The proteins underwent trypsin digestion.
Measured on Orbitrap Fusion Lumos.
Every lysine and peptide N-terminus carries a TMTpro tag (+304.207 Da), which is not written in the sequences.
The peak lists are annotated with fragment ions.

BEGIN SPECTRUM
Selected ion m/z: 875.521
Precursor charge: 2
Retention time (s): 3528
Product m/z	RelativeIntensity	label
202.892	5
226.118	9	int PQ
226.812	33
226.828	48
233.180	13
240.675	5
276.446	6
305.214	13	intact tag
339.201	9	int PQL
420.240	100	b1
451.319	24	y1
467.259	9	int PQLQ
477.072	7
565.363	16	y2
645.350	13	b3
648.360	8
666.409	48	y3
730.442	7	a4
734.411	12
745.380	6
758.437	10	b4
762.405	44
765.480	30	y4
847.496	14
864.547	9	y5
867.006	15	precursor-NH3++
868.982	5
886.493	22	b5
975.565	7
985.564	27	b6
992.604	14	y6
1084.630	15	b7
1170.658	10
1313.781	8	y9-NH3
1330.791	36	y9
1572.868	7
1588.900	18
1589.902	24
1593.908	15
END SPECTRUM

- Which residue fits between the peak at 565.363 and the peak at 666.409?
  Gap: 101.046 | Match: threonine (T) | Residue mass: 101.048

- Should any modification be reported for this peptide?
  The answer is no.

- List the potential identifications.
  DPQLQVVTNK
Confidence in the match: 0.99

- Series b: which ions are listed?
  b1, b3, b4, b5, b6 and b7.

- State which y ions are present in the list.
  y1, y2, y3, y4, y5, y6 and y9.